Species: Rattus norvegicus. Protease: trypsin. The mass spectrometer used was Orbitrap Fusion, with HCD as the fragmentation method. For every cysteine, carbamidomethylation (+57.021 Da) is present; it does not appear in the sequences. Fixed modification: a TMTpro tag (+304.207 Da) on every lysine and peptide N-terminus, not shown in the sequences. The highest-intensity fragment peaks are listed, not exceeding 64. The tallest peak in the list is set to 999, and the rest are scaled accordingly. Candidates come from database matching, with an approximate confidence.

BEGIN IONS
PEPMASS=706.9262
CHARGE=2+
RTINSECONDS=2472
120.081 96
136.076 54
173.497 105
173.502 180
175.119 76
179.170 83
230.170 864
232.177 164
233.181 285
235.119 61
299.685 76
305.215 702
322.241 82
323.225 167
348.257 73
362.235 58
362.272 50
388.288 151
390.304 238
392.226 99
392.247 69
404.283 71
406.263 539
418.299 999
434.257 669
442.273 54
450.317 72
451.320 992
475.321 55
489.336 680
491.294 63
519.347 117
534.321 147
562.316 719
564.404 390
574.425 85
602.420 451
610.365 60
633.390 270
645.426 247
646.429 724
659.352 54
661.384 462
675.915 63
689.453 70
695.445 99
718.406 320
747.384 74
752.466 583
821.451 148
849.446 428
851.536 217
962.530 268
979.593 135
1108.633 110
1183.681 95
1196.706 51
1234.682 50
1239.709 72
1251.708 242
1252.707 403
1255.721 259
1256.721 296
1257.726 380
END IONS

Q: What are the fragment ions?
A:
451.320: y1 +K
564.404: y2 +I
695.445: y3 +M
752.466: y4 +G
851.536: y5 +V
979.593: y6 +Q
434.257: b1 +E
562.316: b2 +Q
661.384: b3 +V
718.406: b4 +G
849.446: b5 +M
962.530: b6 +I
406.263: a1
534.321: a2
633.390: a3
821.451: a5
305.215: tag ion

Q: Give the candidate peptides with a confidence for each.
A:
1) EQVGMIK, probability 0.99

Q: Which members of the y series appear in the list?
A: y1, y2, y3, y4, y5 and y6.